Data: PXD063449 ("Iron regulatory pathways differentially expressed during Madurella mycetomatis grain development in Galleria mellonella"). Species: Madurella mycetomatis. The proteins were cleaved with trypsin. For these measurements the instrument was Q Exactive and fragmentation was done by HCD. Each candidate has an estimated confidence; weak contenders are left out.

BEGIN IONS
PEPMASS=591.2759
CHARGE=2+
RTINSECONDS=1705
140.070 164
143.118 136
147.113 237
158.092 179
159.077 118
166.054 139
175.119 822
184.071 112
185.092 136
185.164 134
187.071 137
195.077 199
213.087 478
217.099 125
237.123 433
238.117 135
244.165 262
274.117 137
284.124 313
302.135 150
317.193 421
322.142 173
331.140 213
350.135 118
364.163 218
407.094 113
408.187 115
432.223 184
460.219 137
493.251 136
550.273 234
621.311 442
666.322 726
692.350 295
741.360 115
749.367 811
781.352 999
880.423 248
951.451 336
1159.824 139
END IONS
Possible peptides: {"ETAVDSFDAAR": "99%"}
Mods: none; Bonds covered: 7 of 10; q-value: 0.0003; Protein match: Linoleate 10R-lipoxygenase (MMYC01_204249, A0A175W9R4); Protein positions: 185-195; Neutral mass: 1180.537 Da; Order not fixed by the main ion series: E1-T2, S6-F7
Identified fragments:
158.092 y1-NH3
159.077 internal DA-CO
175.119 y1
187.071 internal DA
213.087 b2-H2O
284.124 b3-H2O
302.135 b3
317.193 y3
350.135 internal DSF
432.223 y4
666.322 y6
781.352 y7
880.423 y8
951.451 y9